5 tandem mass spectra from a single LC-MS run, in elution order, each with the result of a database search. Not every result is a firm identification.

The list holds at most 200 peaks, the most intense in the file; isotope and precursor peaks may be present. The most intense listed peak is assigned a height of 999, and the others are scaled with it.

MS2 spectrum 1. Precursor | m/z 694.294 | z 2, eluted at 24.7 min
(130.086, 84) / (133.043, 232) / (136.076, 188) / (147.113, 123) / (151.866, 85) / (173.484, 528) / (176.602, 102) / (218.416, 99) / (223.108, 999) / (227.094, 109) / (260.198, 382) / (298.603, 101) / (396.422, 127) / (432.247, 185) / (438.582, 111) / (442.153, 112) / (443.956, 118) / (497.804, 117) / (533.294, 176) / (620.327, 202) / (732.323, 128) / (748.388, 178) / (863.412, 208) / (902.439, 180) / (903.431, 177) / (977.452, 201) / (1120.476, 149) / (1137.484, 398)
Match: SYC[+57.0215]NDQSTGDIK
ID confidence: confident
Explained intensity: 61%; Cleavages seen: 9 of 11; Taxon: Homo sapiens; Observed mass: 1386.573 Da
Fragment matches: 130.09 is y(1)-NH3, 133.04 is Imm-C(cam), 136.08 is Imm-Y, 147.11 is y(1), 223.11 is a(2), 260.20 is y(2), 432.25 is y(4), 533.29 is y(5), 620.33 is y(6), 748.39 is y(7), 863.41 is y(8), 977.45 is y(9), 1137.48 is y(10)

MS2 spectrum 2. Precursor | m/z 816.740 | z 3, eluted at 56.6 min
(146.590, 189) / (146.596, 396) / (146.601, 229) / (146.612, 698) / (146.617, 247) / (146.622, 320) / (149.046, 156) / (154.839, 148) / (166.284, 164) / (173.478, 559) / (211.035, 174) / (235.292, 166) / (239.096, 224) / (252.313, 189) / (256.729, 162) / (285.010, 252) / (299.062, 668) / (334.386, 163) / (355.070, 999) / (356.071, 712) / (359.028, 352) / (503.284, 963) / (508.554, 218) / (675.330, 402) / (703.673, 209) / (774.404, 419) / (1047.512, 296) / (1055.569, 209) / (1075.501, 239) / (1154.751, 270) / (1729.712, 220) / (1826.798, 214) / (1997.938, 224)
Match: TTGEGTSLRGDINVC[+57.0215]IVGDPSTAK
ID confidence: possible
Observed mass: 2447.198 Da
Fragment matches: 503.28 is y(5), 675.33 is y(7), 774.40 is y(8), 1047.51 is y(10), 1075.50 is b(11)

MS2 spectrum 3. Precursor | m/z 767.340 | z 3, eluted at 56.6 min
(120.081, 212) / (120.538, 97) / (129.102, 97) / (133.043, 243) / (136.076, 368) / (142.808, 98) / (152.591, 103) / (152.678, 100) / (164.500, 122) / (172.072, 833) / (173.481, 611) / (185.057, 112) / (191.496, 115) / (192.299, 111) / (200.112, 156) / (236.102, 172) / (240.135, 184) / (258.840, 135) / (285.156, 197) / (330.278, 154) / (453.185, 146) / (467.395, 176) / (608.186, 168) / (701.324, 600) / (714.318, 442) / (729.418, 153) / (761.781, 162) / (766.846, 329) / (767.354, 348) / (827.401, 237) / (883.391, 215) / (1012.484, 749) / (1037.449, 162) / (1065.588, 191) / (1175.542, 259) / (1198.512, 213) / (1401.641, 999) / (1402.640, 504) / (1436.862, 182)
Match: GNLYSFGC[+57.0215]PEYGQLGHNSDGK
ID confidence: probable
Explained intensity: 57%; Cleavages seen: 8 of 20; Taxon: Homo sapiens; Observed mass: 2298.998 Da
Fragment matches: 120.08 is Imm-F, 129.10 is y(1)-H2O, 133.04 is Imm-C(cam), 136.08 is Imm-Y, 172.07 is b(2), 285.16 is b(3), 701.32 is y(13)^2, 714.32 is y(7), 827.40 is y(8), 883.39 is y(16)^2, 1012.48 is y(10), 1175.54 is y(11), 1401.64 is y(13), 1402.64 is y(13) iso1

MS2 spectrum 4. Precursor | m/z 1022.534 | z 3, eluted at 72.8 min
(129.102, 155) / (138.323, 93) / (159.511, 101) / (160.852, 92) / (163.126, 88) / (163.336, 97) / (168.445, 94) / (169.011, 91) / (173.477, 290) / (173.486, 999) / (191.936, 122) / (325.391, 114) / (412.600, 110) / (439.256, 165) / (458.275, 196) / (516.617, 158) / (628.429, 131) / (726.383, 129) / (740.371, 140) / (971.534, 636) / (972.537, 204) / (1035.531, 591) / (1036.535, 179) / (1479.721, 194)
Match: DSKNLGDQWHKGIPIEVIPM[+15.9949]AYVPVSR
ID confidence: possible
Observed mass: 3064.580 Da
Fragment matches: 439.26 is PIEV internal, 458.28 is y(4), 740.37 is b(13)^2, 971.53 is y(9)-CH4SO, 972.54 is y(9)-CH4SO iso1, 1035.53 is y(9), 1036.54 is y(9) iso1, 1479.72 is b(13)

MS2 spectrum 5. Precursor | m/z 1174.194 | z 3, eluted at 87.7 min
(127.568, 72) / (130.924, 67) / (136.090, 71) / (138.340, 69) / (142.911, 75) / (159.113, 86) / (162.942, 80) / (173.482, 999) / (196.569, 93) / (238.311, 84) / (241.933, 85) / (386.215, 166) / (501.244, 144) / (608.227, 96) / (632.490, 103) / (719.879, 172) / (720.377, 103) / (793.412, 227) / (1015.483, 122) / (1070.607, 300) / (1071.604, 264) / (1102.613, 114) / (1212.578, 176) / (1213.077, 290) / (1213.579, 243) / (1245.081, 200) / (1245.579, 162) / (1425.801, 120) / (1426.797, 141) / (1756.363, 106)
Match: SVDTGETDIDPVM[+15.9949]DDDDVFPPYVLRPDDGGPR
ID confidence: possible
Observed mass: 3519.560 Da
Fragment matches: 159.11 is a(2), 386.22 is y(4), 501.24 is y(5), 719.88 is y(13)^2, 720.38 is y(13)^2 iso1, 793.41 is y(14)^2, 1015.48 is y(18)^2

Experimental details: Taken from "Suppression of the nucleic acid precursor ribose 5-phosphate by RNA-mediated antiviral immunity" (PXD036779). Taxon: Homo sapiens. Protease: trypsin. Spectra from Orbitrap Fusion.